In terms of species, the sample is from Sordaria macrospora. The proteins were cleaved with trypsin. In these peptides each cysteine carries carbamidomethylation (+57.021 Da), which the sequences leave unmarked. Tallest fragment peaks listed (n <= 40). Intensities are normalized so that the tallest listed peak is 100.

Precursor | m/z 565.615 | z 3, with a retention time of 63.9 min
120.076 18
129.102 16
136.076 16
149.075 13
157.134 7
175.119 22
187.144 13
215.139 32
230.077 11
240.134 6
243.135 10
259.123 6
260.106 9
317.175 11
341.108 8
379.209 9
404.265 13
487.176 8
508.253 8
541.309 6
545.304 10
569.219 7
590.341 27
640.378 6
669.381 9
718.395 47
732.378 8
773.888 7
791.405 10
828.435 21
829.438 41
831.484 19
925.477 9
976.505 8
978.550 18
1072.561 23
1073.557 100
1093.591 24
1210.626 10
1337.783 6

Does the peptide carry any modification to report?
No modifications to list.

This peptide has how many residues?
13 residues in total.

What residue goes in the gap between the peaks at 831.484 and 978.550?
Peak-to-peak difference 147.066; matches phenylalanine (F), residue mass 147.068.

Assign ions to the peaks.
y1 +R 175.119 | y3 +TK 404.265 | y4 +W 590.341 | y5 +Q 718.395 | y6 +L 831.484 | y7 +F 978.550 | y8 +D 1093.591 | b2 +MQ 260.106 | y12-NH3^2+ 773.888

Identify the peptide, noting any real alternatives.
{"MQDNLDFLQWTKR": "firm, 99%"}

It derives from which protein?
EB1 C-terminal domain-containing protein (SMACR_06655, A0A8S8ZU95), residues 44 to 56.

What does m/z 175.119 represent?
m/z 175.119, ion y1, the last residue (R), charge 1+.